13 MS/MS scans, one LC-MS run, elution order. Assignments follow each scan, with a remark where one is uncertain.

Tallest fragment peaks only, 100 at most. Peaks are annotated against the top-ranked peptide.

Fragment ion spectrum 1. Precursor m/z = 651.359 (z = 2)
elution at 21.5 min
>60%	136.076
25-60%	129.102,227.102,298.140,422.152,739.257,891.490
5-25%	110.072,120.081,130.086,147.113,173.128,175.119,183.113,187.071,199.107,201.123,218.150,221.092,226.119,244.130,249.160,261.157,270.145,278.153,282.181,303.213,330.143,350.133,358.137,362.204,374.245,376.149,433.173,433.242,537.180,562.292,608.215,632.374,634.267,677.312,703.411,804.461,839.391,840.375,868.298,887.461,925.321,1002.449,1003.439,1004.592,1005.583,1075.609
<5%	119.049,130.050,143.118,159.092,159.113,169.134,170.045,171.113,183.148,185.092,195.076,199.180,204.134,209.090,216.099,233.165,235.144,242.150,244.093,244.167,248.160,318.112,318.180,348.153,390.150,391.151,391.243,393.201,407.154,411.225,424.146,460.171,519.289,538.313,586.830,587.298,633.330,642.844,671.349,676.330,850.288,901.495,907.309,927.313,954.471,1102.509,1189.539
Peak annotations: 175.119 -> y1; 199.107 -> a2; 209.090 -> b2-H2O; 227.102 -> b2; 270.145 -> a3; 298.140 -> b3; 303.213 -> y2; 411.225 -> b4; 519.289 -> y4; 538.313 -> y10²⁺; 632.374 -> y5; 642.844 -> prec-NH3²⁺; 703.411 -> y6; 804.461 -> y7; 891.490 -> y8; 1075.609 -> y10
First choice: [+26.0157]-EAALSTALSEKR
Confidence in the match: 0.70
Other possibilities: -

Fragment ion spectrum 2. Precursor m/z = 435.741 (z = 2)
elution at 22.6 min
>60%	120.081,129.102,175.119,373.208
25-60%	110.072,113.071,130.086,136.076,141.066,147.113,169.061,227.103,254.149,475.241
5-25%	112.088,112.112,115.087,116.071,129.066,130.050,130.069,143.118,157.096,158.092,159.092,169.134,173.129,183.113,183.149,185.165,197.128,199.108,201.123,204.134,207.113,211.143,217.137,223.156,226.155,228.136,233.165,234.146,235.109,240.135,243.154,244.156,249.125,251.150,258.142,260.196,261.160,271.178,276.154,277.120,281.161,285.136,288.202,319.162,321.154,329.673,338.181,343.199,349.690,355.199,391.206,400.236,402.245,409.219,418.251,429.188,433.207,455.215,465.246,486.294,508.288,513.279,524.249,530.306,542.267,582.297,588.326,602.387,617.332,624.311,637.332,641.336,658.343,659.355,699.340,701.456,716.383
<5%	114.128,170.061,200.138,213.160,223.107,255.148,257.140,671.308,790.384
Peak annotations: 113.071 -> a2; 129.102 -> y1-H2O; 130.086 -> y1-NH3; 141.066 -> b2; 147.113 -> y1; 226.155 -> a3; 254.149 -> b3; 258.142 -> y2-H2O; 276.154 -> y2; 355.199 -> y3-H2O; 373.208 -> y3; 486.294 -> y4; 617.332 -> y5
First choice: [+26.0157]-GGIMLPEK
Confidence in the match: 0.85
Other possibilities: -

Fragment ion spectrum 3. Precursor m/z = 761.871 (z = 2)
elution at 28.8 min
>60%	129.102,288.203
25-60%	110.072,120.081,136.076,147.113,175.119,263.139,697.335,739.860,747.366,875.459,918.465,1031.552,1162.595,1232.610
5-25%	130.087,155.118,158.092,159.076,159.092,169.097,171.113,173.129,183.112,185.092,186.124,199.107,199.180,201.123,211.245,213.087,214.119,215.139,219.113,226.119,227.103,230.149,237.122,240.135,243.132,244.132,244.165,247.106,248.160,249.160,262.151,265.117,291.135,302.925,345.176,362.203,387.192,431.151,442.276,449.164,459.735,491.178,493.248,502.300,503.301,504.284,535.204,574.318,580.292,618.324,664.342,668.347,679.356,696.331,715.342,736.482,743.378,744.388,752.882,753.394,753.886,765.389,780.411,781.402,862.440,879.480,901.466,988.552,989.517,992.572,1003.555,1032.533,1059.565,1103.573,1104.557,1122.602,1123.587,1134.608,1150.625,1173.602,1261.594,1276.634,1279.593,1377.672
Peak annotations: 136.076 -> immonium Y; 158.092 -> y1-NH3; 175.119 -> y1; 262.151 -> y2; 263.139 -> a2; 291.135 -> b2; 504.284 -> y4; 535.204 -> b4; 618.324 -> y5; 747.366 -> y6; 875.459 -> y7; 988.552 -> y8; 1103.573 -> y9; 1232.610 -> y10; 1261.594 -> b10; 1377.672 -> y11-H2O
First choice: [+26.0157]-TYEDIKENLESR
Confidence in the match: 0.80
Other possibilities: -

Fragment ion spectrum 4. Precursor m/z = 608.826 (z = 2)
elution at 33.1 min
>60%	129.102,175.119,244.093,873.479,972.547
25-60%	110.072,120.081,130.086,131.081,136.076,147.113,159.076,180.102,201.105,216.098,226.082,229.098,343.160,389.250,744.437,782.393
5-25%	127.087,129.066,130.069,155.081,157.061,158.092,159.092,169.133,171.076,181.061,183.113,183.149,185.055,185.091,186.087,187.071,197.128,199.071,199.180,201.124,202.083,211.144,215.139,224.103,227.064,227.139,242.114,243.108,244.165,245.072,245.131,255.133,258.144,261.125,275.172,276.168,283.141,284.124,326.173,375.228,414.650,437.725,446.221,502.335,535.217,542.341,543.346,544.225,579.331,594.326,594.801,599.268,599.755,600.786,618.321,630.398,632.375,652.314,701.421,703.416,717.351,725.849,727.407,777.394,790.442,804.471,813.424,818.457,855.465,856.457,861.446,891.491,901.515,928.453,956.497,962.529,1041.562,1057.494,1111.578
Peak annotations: 158.092 -> y1-NH3; 175.119 -> y1; 227.139 -> a2; 255.133 -> b2; 326.173 -> b3; 632.375 -> y6; 703.416 -> y7; 790.442 -> y8; 873.479 -> y9-H2O; 891.491 -> y9; 962.529 -> y10
First choice: [+26.0157]-IDATSASVLASR
Confidence in the match: 0.85
Other possibilities: -

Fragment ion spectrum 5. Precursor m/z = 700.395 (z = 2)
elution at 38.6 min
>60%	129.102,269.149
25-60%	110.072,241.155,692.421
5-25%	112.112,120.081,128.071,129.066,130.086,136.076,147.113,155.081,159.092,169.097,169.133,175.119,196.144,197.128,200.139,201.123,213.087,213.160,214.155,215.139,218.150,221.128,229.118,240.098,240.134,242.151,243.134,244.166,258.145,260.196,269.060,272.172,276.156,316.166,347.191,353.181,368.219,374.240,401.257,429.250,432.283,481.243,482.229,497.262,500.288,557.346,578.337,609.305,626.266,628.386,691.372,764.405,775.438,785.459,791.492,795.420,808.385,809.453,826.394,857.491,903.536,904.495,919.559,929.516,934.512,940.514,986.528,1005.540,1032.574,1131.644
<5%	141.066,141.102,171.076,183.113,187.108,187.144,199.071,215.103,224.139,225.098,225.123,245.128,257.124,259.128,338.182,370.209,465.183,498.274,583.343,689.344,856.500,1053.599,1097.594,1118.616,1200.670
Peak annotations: 112.112 -> a1; 120.081 -> immonium F; 241.155 -> a2; 258.145 -> y2-H2O; 259.128 -> y2-NH3; 269.149 -> b2; 276.156 -> y2; 316.166 -> internal PFA; 347.191 -> y3; 368.219 -> b3; 429.250 -> internal PFAI; 497.262 -> b4; 500.288 -> internal PFAIA; 628.386 -> internal PFAIAK; 775.438 -> y7; 903.536 -> y8; 940.514 -> b8; 1032.574 -> y9; 1053.599 -> b9; 1131.644 -> y10
First choice: [+26.0157]-IEVEKPFAIAKE
Confidence in the match: 0.85
Other possibilities: -

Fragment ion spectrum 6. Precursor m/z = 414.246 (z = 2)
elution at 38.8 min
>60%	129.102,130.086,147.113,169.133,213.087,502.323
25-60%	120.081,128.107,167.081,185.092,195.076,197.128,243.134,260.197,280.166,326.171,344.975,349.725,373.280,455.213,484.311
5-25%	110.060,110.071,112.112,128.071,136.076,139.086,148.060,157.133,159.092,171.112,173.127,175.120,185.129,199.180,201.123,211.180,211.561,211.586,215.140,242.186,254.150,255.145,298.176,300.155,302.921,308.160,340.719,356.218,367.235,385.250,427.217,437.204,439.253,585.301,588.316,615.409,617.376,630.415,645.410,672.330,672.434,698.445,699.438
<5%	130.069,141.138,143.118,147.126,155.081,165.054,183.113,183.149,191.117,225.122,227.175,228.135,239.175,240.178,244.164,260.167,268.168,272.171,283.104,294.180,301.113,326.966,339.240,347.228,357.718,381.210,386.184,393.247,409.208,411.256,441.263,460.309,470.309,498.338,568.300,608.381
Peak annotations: 128.071 -> a1; 129.102 -> y1-H2O; 130.086 -> y1-NH3; 143.118 -> internal GL-CO; 147.113 -> y1; 171.112 -> internal GL; 185.092 -> a2; 195.076 -> b2-H2O; 199.180 -> internal LL-CO; 213.087 -> b2; 215.140 -> internal LE-CO; 225.122 -> internal LE-H2O; 227.175 -> internal LL; 242.186 -> y2-H2O; 243.134 -> internal LE; 260.197 -> y2; 298.176 -> a3; 300.155 -> internal GLE; 308.160 -> b3-H2O; 326.171 -> b3; 356.218 -> internal LEL; 373.280 -> y3; 427.217 -> a4; 437.204 -> b4-H2O; 455.213 -> b4; 484.311 -> y4-H2O; 502.323 -> y4; 568.300 -> b5; 615.409 -> y5; 672.434 -> y6
First choice: [+26.0157]-EGLELLK
Confidence in the match: 0.70
Other possibilities: -

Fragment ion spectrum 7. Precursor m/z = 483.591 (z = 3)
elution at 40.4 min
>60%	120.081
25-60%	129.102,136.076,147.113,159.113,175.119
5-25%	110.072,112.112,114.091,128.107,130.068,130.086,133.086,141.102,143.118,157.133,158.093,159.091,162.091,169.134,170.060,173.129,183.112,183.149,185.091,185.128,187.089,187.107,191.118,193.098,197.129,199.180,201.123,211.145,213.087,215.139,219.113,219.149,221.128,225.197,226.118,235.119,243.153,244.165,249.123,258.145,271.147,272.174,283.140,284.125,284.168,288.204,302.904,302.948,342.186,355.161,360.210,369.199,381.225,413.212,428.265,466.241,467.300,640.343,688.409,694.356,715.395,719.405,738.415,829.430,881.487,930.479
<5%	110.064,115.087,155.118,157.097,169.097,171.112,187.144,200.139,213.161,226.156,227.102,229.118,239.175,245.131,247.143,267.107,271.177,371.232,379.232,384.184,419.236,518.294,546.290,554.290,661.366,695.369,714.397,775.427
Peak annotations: 110.072 -> immonium H; 129.102 -> y1-H2O; 130.068 -> a1; 130.086 -> y1-NH3; 147.113 -> y1; 243.153 -> a2; 258.145 -> y2-H2O; 271.147 -> b2; 342.186 -> b3; 413.212 -> y3; 554.290 -> y10²⁺; 640.343 -> y5; 881.487 -> y8
First choice: [+26.0157]-MLAPEGALNIHEK
Confidence in the match: 0.35
Other possibilities: -

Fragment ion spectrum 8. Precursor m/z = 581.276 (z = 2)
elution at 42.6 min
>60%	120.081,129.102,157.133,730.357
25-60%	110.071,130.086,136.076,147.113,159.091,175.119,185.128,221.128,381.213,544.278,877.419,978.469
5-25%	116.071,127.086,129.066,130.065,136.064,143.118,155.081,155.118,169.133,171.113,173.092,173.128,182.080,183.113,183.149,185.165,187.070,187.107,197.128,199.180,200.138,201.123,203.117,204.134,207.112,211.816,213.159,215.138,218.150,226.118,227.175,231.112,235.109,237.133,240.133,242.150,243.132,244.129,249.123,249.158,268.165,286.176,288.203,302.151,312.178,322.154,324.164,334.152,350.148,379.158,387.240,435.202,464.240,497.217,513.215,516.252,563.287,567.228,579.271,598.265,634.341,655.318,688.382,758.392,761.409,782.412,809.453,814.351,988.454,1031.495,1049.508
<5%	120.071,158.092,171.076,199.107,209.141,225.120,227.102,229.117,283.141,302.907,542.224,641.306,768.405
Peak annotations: no assignments
First choice: no confident match

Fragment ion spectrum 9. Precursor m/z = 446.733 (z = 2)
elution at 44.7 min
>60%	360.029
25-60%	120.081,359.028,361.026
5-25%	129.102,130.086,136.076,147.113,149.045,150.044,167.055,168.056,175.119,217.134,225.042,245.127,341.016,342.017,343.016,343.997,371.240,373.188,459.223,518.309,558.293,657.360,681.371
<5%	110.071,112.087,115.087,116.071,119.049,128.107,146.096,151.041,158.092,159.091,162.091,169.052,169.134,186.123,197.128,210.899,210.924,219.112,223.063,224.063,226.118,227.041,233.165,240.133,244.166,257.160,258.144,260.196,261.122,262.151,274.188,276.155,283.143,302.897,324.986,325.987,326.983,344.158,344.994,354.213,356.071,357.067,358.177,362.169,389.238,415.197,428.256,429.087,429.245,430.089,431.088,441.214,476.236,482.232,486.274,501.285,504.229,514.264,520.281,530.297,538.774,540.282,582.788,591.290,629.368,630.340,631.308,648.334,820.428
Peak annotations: 120.081 -> immonium F; 129.102 -> y1-H2O; 130.086 -> y1-NH3; 146.096 -> a1; 147.113 -> y1; 217.134 -> a2; 245.127 -> b2; 258.144 -> y2-H2O; 276.155 -> y2; 373.188 -> b3; 389.238 -> y3; 476.236 -> a4; 504.229 -> b4; 520.281 -> y4; 630.340 -> y5-H2O; 631.308 -> y5-NH3; 648.334 -> y5
First choice: [+26.0157]-FAQMLEK
Confidence in the match: 0.40
Other possibilities: -

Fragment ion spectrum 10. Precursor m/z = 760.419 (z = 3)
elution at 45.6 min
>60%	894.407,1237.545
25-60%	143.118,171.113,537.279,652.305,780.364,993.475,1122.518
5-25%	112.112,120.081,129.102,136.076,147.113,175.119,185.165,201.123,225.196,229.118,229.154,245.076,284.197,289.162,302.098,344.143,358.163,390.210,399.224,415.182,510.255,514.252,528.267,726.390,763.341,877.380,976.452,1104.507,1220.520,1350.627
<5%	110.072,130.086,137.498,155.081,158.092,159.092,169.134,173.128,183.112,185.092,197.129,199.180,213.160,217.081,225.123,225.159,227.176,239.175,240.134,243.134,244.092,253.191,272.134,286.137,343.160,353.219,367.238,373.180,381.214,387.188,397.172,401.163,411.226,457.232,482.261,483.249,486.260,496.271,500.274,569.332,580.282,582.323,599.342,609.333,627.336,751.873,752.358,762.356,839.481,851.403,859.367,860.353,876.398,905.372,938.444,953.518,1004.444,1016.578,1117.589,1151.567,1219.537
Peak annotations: 110.072 -> immonium H; 112.112 -> a1; 129.102 -> y1-H2O; 130.086 -> y1-NH3; 136.076 -> immonium Y; 147.113 -> y1; 225.196 -> a2; 229.154 -> y2-NH3; 253.191 -> b2; 353.219 -> b6-H2O²⁺; 367.238 -> b3; 726.390 -> y7; 839.481 -> y8; 953.518 -> y9
First choice: [+26.0157]-IINEVKPTEIYNLGAQSHVK
Confidence in the match: 0.35
Other possibilities: -

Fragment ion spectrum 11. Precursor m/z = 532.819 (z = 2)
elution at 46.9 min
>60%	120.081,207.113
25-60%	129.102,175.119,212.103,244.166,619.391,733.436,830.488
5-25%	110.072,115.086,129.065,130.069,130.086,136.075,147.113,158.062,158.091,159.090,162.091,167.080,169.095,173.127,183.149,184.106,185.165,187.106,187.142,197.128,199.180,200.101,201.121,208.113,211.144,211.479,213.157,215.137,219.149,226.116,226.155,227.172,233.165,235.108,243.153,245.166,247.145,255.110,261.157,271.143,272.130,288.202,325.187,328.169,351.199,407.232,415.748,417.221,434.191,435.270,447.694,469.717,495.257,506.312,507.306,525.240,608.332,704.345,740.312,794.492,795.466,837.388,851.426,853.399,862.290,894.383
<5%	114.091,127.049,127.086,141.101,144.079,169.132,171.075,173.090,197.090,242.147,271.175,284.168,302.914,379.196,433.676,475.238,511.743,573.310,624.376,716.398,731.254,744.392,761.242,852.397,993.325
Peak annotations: 110.072 -> immonium H; 129.102 -> y1-H2O; 130.069 -> a1; 130.086 -> y1-NH3; 147.113 -> y1; 158.062 -> b1; 243.153 -> a2; 271.143 -> b2; 284.168 -> y2; 328.169 -> b3; 624.376 -> y5; 794.492 -> y7
First choice: [+26.0157]-MLGILVQHK
Confidence in the match: 0.35
Other possibilities: -

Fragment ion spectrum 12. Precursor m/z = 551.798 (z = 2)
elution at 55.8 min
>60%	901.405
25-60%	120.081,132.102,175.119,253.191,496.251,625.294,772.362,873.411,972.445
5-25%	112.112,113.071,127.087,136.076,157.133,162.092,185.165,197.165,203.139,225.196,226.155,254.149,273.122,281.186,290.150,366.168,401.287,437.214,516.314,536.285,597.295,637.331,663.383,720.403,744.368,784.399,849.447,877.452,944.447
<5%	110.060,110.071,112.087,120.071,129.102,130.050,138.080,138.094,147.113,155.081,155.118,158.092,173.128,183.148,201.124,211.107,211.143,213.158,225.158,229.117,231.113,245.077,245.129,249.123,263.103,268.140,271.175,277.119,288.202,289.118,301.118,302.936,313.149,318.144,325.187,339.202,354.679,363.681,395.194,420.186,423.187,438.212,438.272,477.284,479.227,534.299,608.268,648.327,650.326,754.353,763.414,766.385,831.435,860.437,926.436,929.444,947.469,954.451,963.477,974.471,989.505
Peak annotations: 112.087 -> immonium R-NH3; 112.112 -> a1; 120.081 -> immonium F; 158.092 -> y1-NH3; 175.119 -> y1; 226.155 -> a2; 254.149 -> b2; 271.175 -> y2-NH3; 288.202 -> y2; 366.168 -> b3-NH3; 401.287 -> y3; 423.187 -> b4-NH3; 516.314 -> y4; 663.383 -> y5; 720.403 -> y6; 831.435 -> y7-H2O; 849.447 -> y7
First choice: [+26.0157]-INEGFDLLR
Confidence in the match: 0.85
Other possibilities: -

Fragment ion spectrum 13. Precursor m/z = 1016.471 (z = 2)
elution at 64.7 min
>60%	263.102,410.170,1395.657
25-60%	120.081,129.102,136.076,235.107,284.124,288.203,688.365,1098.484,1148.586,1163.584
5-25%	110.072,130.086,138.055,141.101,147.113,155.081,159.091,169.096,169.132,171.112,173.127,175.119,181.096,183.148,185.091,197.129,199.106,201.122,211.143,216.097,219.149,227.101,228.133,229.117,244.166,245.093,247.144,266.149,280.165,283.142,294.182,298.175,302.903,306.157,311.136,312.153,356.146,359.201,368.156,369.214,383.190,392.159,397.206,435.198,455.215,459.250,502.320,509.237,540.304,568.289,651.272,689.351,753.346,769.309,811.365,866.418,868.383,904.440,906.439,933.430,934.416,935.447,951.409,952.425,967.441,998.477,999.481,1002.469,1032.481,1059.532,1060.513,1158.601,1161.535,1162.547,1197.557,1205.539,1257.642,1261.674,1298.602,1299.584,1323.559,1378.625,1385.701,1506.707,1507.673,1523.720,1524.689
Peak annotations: 120.081 -> immonium F; 136.076 -> immonium Y; 175.119 -> y1; 235.107 -> a2; 245.093 -> b2-H2O; 263.102 -> b2; 280.165 -> internal PTV-H2O; 298.175 -> internal PTV; 306.157 -> y2; 392.159 -> b3-H2O; 410.170 -> b3; 435.198 -> y3; 509.237 -> b4; 651.272 -> y5; 753.346 -> y13-H2O²⁺; 951.409 -> y8; 1098.484 -> y9; 1197.557 -> y10; 1298.602 -> y11; 1378.625 -> y12-NH3; 1395.657 -> y12; 1506.707 -> y13-NH3; 1523.720 -> y13
First choice: [+42.0106]-GYFVQPTVFSNVTDEMR
Confidence in the match: 0.85
Other possibilities: -

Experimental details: The sample originates from Homo sapiens. Conditions of this sample: extract: 3-10 kDa ultrafiltration fraction. Protein digestion was performed with trypsin. Fragment spectra were generated by HCD and measured on Orbitrap Fusion Lumos.